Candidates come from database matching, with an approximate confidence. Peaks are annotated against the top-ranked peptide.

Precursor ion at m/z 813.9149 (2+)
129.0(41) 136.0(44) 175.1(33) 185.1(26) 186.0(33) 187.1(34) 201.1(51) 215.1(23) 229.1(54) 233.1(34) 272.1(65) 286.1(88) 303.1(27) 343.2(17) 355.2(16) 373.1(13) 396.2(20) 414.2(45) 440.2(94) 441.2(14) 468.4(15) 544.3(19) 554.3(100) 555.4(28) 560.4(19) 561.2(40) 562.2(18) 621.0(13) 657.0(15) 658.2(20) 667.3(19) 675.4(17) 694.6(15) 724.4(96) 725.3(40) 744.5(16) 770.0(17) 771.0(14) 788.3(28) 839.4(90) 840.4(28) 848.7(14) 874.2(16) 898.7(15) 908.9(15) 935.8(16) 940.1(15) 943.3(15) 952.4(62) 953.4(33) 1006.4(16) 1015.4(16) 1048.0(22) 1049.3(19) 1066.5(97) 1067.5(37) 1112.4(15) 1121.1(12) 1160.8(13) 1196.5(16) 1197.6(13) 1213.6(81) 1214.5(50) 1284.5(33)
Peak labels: 175.1 = y1; 272.1 = y2; 343.2 = y3; 440.2 = y4; 554.3 = y5; 667.3 = y6; 724.4 = y7; 839.4 = y8; 952.4 = y9; 1066.5 = y10; 1213.6 = y11; 229.1 = b2; 286.1 = b3; 414.2 = b4; 561.2 = b5; 675.4 = b6; 788.3 = b7; 1284.5 = b12; 1196.5 = y11-NH3; 396.2 = b4-H2O; 544.3 = b5-NH3; 658.2 = b6-NH3; 943.3 = b9-NH3; 201.1 = a2; 441.2 = y4 M+1; 555.4 = y5 M+1; 562.2 = b5 M+1; 725.3 = y7 M+1; 840.4 = y8 M+1; 953.4 = y9 M+1; 1067.5 = y10 M+1; 1197.6 = y11-NH3 M+1; 1214.5 = y11 M+1
First choice: (+27.99)-SLGQFNLDGINPAPR (0.60) / S(+27.99)LGQFNLDGINPAPR (0.25) / something unlisted (0.15)
Neutral mass: 1625.815 Da

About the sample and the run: Peptides were produced with trypsin as the protease. The instrument was Orbitrap Fusion, and the fragmentation method was HCD. Fragments were measured at unit resolution, so match them within 0.5 m/z.